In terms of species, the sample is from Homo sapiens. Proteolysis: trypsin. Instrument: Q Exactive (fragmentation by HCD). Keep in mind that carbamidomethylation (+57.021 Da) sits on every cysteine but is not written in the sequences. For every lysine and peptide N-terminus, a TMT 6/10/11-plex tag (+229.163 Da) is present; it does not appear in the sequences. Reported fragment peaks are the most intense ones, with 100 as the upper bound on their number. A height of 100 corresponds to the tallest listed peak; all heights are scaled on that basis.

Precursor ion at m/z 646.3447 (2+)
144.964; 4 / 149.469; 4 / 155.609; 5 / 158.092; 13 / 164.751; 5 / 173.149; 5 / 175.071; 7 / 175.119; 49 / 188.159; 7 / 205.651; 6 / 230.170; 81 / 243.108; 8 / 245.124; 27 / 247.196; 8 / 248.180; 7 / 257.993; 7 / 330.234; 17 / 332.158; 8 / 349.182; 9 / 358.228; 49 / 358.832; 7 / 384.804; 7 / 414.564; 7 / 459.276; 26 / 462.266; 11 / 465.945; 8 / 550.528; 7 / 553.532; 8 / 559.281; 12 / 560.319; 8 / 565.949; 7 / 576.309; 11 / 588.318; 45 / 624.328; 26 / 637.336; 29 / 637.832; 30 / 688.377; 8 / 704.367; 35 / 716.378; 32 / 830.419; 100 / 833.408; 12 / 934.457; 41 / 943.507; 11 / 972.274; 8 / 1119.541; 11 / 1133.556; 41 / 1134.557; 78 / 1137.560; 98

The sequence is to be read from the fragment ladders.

Precursor m/z 646.3447, charge 2+, neutral mass 1290.675 Da.

With water plus a proton (19.018) as the starting point, the y ladder from the C-terminus reads:
y1 175.119: +156.101 = R
y3 349.182: +174.063 = a mass that would fit S + S
y4 462.266: +113.084 = L/I
y5 576.309: +114.043 = N
y6 704.367: +128.058 = Q
y7 833.408: +129.041 = E
y8 934.457: +101.049 = T
The whole peptide (MH+) lies 357.23 above the last y ion, matching Q with the terminal +229.16

Reading from the N-terminal end, the b series starts at a proton (1.007):
b1 358.228: +357.221 = Q with the terminal +229.16
b2 459.276: +101.048 = T
b3 588.318: +129.042 = E
b4 716.378: +128.060 = Q
b5 830.419: +114.041 = N
b6 943.507: +113.088 = L/I
The whole peptide (MH+ - H2O) lies 330.16 above the last b ion, matching a gap of unknown composition

Putting the steps together: QTEQNL<174.063>R. This is not a full sequence. Mass does not tell L from I, so L stands for either.

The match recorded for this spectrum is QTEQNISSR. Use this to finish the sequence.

SS accounts for the 174.063 gap (calc. 174.064).
Calculated mass 1290.673 Da; observed 1290.675 Da.

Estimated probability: 0.99
Peaks accounted for:
b5: 830.419
intact tag: 230.170
y1: 175.119
b1: 358.228
b3: 588.318
y8: 934.457
y6: 704.367
b4: 716.378
p-NH3^2: 637.832
p-H2O^2: 637.336
y2-NH3: 245.124
b2: 459.276
a1: 330.234
y1-NH3: 158.092
y5-NH3: 559.281
y7: 833.408
y4: 462.266
y5: 576.309
b6: 943.507
y3: 349.182
internal QN: 243.108
a4: 688.377
y3-NH3: 332.158
a3: 560.319
internal SS: 175.071